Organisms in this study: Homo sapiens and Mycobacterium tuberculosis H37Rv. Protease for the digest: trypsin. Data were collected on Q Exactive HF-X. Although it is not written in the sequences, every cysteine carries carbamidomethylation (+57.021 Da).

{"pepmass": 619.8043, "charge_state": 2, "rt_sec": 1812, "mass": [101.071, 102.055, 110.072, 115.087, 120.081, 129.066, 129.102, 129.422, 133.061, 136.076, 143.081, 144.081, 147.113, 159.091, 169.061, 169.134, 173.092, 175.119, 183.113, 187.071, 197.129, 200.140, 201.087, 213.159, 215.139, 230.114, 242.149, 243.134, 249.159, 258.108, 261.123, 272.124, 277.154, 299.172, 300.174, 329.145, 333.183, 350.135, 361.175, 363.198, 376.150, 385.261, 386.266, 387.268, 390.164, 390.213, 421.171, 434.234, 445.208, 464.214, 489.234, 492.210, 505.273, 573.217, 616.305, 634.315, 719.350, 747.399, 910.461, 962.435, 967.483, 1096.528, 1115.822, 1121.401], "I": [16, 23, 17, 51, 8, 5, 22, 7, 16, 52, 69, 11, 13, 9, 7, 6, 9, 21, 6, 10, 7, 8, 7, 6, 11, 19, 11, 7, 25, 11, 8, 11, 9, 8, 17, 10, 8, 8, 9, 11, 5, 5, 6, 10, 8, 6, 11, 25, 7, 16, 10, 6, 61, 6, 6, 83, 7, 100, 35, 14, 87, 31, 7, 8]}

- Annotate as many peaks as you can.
  175.119 y1 +R, 363.198 y3 +TS, 434.234 y4 +A, 505.273 y5 +A, 634.315 y6 +E, 747.399 y7 +L, 910.461 y8 +Y, 967.483 y9 +G, 1096.528 y10 +E, 143.081 b2 +AA, 272.124 b3 +E, 329.145 b4 +G, 492.210 b5 +Y, 616.305 y6-H2O, 115.087 a2, 464.214 a5, 169.061 internal EG-H2O, 173.092 internal AT, 187.071 internal EG, 201.087 internal AE, 215.139 internal LE-CO, 243.134 internal LE, 249.159 internal YL-CO, 258.108 internal AEG, 277.154 internal YL, 350.135 internal EGY, 421.171 internal AEGY, 102.055 imm. E, 136.076 imm. Y

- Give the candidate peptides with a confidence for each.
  {"AAEGYLEAATSR": "high"}

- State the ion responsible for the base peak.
  m/z: 747.399 | Ion: y7 | Description: the last 7 residues (LEAATSR), charge 1+

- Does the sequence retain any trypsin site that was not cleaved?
  None.

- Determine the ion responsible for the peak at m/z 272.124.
  m/z 272.124 is identified as b3, representing the first 3 residues (AAE), charge 1+.

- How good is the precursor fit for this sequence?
  m/z calculated: 619.8042. Resulting error: +0.1 ppm.